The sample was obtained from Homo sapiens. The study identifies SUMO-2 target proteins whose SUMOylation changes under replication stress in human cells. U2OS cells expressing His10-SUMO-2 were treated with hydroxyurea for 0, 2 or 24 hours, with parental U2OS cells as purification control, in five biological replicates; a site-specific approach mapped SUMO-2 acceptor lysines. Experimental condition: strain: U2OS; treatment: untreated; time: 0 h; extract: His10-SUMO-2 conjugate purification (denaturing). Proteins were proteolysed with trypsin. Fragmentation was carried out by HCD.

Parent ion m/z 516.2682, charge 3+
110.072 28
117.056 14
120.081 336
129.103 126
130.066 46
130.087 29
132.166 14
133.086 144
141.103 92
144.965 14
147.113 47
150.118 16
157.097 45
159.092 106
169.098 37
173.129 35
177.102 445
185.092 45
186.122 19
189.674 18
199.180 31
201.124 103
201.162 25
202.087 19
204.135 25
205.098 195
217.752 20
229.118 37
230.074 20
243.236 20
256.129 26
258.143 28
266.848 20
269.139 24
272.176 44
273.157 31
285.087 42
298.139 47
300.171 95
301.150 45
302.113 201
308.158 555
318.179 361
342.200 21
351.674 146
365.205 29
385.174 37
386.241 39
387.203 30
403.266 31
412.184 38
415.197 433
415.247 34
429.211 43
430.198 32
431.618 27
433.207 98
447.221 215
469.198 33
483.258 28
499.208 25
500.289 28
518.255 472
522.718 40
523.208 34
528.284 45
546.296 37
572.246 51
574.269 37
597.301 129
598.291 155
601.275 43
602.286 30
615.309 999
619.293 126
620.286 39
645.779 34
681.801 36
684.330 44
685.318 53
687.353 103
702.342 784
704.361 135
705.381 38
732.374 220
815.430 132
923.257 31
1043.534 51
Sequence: GFIWDLISPAENGK
Assignment confidence: very high
Calculated mass: 1545.7827 Da
Intensity explained: 81%
Cleavages seen: 11 of 13
Protein: Chromodomain-helicase-DNA-binding protein 8 (CHD8, Q9HCK8)
Protein positions: 1502-1515
Measured neutral mass: 1545.783 Da
What each peak is:
147.113  y1
204.135  y2
447.221  y4
518.255  y5
615.309  y6
308.158  y6^2
702.342  y7
351.674  y7^2
815.430  y8
1043.534  y10
205.098  b2
318.179  b3
619.293  b5
732.374  b6
129.103  y1-H2O
130.087  y1-NH3
301.150  y3-NH3
429.211  y4-H2O
430.198  y4-NH3
597.301  y6-H2O
598.291  y6-NH3
684.330  y7-H2O
685.318  y7-NH3
300.171  b3-H2O
601.275  b5-H2O
177.102  a2
141.103  internal PA-CO
157.097  internal SP-CO
169.098  internal PA
173.129  internal IS-CO
185.092  internal SP
201.124  internal IS
229.118  internal DL
256.129  internal SPA
298.139  internal PAE
302.113  internal WD
342.200  internal DLI
385.174  internal SPAE
412.184  internal PAEN
415.197  internal IWD
528.284  internal IWDL
120.081  imm(F)
159.092  imm(W)